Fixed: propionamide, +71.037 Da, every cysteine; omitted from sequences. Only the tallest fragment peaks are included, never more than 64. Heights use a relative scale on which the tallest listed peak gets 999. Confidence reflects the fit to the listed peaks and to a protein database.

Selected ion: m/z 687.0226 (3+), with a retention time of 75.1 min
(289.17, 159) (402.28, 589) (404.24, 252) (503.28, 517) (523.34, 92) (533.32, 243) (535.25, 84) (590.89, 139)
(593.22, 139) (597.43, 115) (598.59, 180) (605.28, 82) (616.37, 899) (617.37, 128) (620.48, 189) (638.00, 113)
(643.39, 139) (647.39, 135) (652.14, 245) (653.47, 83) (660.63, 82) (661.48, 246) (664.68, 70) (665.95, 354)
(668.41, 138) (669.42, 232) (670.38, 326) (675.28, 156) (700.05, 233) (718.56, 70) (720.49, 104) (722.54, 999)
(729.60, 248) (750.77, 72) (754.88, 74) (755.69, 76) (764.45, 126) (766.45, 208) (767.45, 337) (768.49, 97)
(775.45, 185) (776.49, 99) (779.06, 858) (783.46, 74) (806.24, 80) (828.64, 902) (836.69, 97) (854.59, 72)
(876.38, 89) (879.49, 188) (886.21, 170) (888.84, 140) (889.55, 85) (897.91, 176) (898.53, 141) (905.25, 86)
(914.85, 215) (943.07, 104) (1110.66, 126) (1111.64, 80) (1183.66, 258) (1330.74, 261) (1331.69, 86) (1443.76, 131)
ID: IVSM[+15.9949]LTPFYDFIIVDGGR
Confidence in the match: 0.99
Formula: C96H147N21O27S | Explained intensity: 52% | Neutral mass: 2058.046 Da
Fragment assignments: {"y3": 289.17, "y4": 404.24, "y5": 503.28, "y6": 616.37, "y6 13C": 617.37, "b6-H2O": 643.39, "b6": 661.48, "b11^2": 665.95, "y12^2": 700.05, "b12^2": 722.54, "y7": 729.60, "y13^2": 750.77, "b13^2": 779.06, "b14^2": 828.64, "b15^2": 886.21, "b17^2": 943.07, "b10": 1183.66, "b11": 1330.74, "b11 13C": 1331.69, "b12": 1443.76}

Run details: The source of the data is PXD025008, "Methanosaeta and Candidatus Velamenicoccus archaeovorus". Experimental condition: run type: fraction series; organism: Methanosaeta and Candidatus Velamenicoccus archaeovorus (enrichment culture); material: cells; medium: methanogenic medium with limonene as carbon source; extract: 10 000 S pellet (10kS cells); fraction: gel slice 02. The proteins underwent trypsin digestion. The peptide ions were fragmented by CID; the mass spectrometer was LTQ Orbitrap Velos. Fragment m/z values are accurate only to about 0.5.